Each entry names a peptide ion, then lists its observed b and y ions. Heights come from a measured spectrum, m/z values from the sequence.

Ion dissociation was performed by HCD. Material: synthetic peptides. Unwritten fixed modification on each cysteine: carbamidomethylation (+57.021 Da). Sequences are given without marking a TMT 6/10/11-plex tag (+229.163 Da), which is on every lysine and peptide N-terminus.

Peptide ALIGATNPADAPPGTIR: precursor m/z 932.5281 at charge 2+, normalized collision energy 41
[175.119]=14 [y_1] | [288.203]=3 [y_2] | [301.207]=54 [b_1] | [414.291]=56 [b_2] | [527.375]=19 [b_3] | [543.325]=5 [y_5] | [584.397]=20 [b_4] | [640.378]=20 [y_6]
[655.434]=13 [b_5] | [711.415]=100 [y_7] | [756.482]=11 [b_6] | [826.442]=4 [y_8] | [870.525]=16 [b_7] | [994.532]=10 [y_10] | [1108.575]=4 [y_11] | [1153.641]=10 [b_10]
[1209.622]=4 [y_12] | [1224.679]=1 [b_11] | [1280.659]=2 [y_13] | [1337.681]=11 [y_14] | [1450.765]=4 [y_15] | [1563.849]=3 [y_16]

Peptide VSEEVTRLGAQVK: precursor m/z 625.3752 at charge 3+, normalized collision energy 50
[329.239]=36 [b_1] | [376.276]=58 [y_1] | [416.271]=25 [b_2] | [475.344]=27 [y_2] | [500.827]=1 [y_7++] | [515.790]=2 [b_7++] | [545.313]=56 [b_3] | [551.351]=1 [y_8++]
[603.403]=11 [y_3] | [636.361]=1 [b_10++] | [665.406]=1 [y_10++] | [674.356]=100 [b_4] | [700.391]=2 [b_11++] | [731.461]=18 [y_5] | [773.424]=32 [b_5] | [844.545]=9 [y_6]
[874.472]=11 [b_6] | [1545.880]=5 [y_12]

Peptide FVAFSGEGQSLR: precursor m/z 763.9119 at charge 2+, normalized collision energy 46
[175.119]=67 [y_1] | [288.203]=11 [y_2] | [375.235]=7 [y_3] | [377.239]=100 [b_1] | [476.307]=56 [b_2] | [503.294]=3 [y_4] | [526.262]=7 [y_10++] | [547.344]=63 [b_3]
[560.315]=26 [y_5] | [689.358]=2 [y_6] | [694.413]=23 [b_4] | [746.379]=6 [y_7] | [781.445]=13 [b_5] | [833.411]=7 [y_8] | [838.466]=12 [b_6] | [967.509]=6 [b_7]
[980.480]=4 [y_9] | [1024.530]=3 [b_8] | [1051.517]=7 [y_10] | [1150.585]=4 [y_11]

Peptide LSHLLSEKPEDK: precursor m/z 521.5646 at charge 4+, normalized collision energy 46
[284.176]=33 [b_3++] | [340.718]=5 [b_4++] | [343.254]=39 [b_1] | [359.203]=1 [y_4++] | [376.276]=41 [y_1] | [430.286]=100 [b_2] | [491.303]=14 [y_2] | [537.832]=8 [y_5++]
[567.345]=78 [b_3] | [620.345]=10 [y_3] | [645.869]=15 [y_7++] | [680.429]=7 [b_4] | [702.411]=9 [y_8++] | [717.398]=41 [y_4] | [793.513]=2 [b_5] | [1009.588]=1 [b_7]

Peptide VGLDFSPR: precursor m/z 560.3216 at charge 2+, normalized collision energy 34
[175.119]=12 [y_1] | [272.172]=11 [y_2] | [329.239]=18 [b_1] | [359.204]=3 [y_3] | [386.260]=4 [b_2] | [499.344]=6 [b_3] | [506.272]=100 [y_4] | [614.371]=77 [b_4]
[621.299]=2 [y_5] | [761.440]=7 [b_5] | [791.405]=10 [y_7] | [848.472]=12 [b_6]

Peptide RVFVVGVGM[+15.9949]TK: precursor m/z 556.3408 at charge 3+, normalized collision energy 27
[193.639]=3 [b_1++] | [312.683]=11 [y_3++] | [316.708]=3 [b_3++] | [341.194]=12 [y_4++] | [366.242]=13 [b_4++] | [376.276]=32 [y_1] | [390.728]=7 [y_5++] | [415.776]=31 [b_5++]
[419.239]=10 [y_6++] | [444.287]=30 [b_6++] | [468.773]=5 [y_7++] | [477.323]=54 [y_2] | [493.821]=100 [b_7++] | [522.332]=54 [b_8++] | [595.849]=31 [b_9++] | [624.359]=14 [y_3]
[646.373]=11 [b_10++] | [681.380]=52 [y_4] | [731.477]=6 [b_4] | [830.545]=16 [b_5] | [837.470]=12 [y_6] | [887.566]=11 [b_6] | [936.539]=3 [y_7] | [986.635]=14 [b_7]
[1043.656]=4 [b_8]

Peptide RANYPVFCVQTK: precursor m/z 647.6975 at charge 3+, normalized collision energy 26
[303.195]=11 [y_3++] | [352.729]=4 [y_4++] | [367.711]=9 [b_4++] | [376.276]=55 [y_1] | [416.237]=18 [b_5++] | [432.744]=7 [y_5++] | [465.772]=49 [b_6++] | [477.323]=71 [y_2]
[506.278]=11 [y_6++] | [539.306]=38 [b_7++] | [605.382]=100 [y_3] | [619.321]=85 [b_8++] | [668.855]=64 [b_9++] | [704.450]=49 [y_4] | [732.885]=45 [b_10++] | [734.415]=18 [b_4]
[783.408]=11 [b_11++] | [864.481]=36 [y_5] | [930.536]=22 [b_6] | [1011.549]=29 [y_6] | [1077.604]=15 [b_7] | [1110.618]=4 [y_7] | [1207.671]=5 [y_8] | [1237.635]=5 [b_8]
[1336.703]=7 [b_9]

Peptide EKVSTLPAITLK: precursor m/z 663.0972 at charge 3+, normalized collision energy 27
[358.739]=1 [b_2++] | [359.213]=1 [b_1] | [376.276]=12 [y_1] | [408.273]=2 [b_3++] | [436.294]=24 [y_6++] | [451.789]=5 [b_4++] | [489.360]=12 [y_2] | [492.836]=2 [y_7++]
[502.313]=16 [b_5++] | [558.855]=100 [b_6++] | [590.407]=29 [y_3] | [607.381]=6 [b_7++] | [642.900]=33 [b_8++] | [699.442]=28 [b_9++] | [703.492]=11 [y_4] | [749.966]=14 [b_10++]
[774.529]=7 [y_5] | [806.508]=3 [b_11++] | [815.039]=1 [y_11++] | [815.539]=2 [b_3] | [871.581]=38 [y_6] | [984.665]=2 [y_7] | [1003.619]=3 [b_5] | [1085.713]=1 [y_8]
[1116.703]=12 [b_6]

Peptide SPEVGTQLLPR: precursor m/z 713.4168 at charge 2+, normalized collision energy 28
[175.119]=7 [y_1] | [272.172]=19 [y_2] | [317.202]=100 [b_1] | [385.256]=3 [y_3] | [498.340]=4 [y_4] | [543.298]=20 [b_3] | [555.319]=8 [y_10++] | [642.366]=12 [b_4]
[699.387]=5 [b_5] | [727.446]=3 [y_6] | [784.468]=14 [y_7] | [800.435]=4 [b_6] | [883.536]=16 [y_8] | [928.494]=11 [b_7] | [1012.579]=2 [y_9] | [1041.578]=12 [b_8]
[1109.631]=66 [y_10] | [1154.662]=15 [b_9]

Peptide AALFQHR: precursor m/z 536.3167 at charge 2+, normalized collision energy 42
[175.119]=100 [y_1] | [301.207]=29 [b_1] | [312.178]=15 [y_2] | [372.244]=52 [b_2] | [440.236]=5 [y_3] | [485.328]=77 [b_3] | [587.305]=9 [y_4] | [632.397]=64 [b_4]
[700.389]=7 [y_5] | [760.456]=48 [b_5] | [771.426]=12 [y_6]

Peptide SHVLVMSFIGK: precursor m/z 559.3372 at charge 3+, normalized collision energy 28
[273.694]=4 [y_3++] | [277.168]=14 [b_3++] | [333.710]=47 [b_4++] | [347.228]=2 [y_4++] | [376.276]=8 [y_1] | [383.245]=72 [b_5++] | [433.297]=100 [y_2] | [448.765]=20 [b_6++]
[454.261]=9 [b_2] | [492.281]=24 [b_7++] | [546.381]=50 [y_3] | [553.330]=18 [b_3] | [565.815]=3 [b_8++] | [622.357]=2 [b_9++] | [666.414]=15 [b_4] | [693.450]=18 [y_4]
[765.482]=13 [b_5] | [780.482]=22 [y_5] | [896.523]=4 [b_6] | [911.522]=10 [y_6] | [983.555]=3 [b_7] | [1010.591]=2 [y_7] | [1130.623]=2 [b_8]